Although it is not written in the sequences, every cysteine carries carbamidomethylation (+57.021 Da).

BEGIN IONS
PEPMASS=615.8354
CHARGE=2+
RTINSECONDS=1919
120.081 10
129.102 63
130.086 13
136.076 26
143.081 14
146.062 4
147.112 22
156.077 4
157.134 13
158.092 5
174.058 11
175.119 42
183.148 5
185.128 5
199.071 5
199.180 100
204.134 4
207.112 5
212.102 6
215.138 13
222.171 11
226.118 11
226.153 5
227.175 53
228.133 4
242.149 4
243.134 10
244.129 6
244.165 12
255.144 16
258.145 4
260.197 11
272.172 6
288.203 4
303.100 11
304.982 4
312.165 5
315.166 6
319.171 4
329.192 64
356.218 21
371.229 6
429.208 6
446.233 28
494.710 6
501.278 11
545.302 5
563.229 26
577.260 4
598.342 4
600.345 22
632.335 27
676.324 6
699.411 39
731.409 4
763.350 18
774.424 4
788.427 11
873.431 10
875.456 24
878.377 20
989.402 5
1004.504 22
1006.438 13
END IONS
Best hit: LLESGVSVNQGK - 99%
Mass error: -4.3 ppm | Intensity explained: 44% | Backbone bonds with an ion: 9 of 11 | Protein match: Ankyrin repeat and SOCS box protein 9 (Asb9, Q91ZT8) | Position in protein: 182-193
Matched peaks: a2 at 199.180; y1-H2O at 129.102; b2 at 227.175; y4 at 446.233; y6 at 632.335; y9 at 875.456; y10 at 1004.504; y1 at 147.112; b3 at 356.218; y1-NH3 at 130.086; y8 at 788.427; SGV-H2O internal at 226.118; y4-NH3 at 429.208; SGV internal at 244.129; y3-NH3 at 315.166; y5 at 545.302; y2 at 204.134; y7 at 731.409

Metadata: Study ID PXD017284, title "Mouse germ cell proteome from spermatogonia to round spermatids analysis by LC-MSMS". Origin (species): Mus musculus. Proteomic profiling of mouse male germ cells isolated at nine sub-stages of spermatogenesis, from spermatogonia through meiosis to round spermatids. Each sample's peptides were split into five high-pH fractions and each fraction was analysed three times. Sample conditions: material: male germ cells; fraction: fraction 3. Enzymatic digestion was performed using trypsin. Acquired on Q Exactive HF with HCD.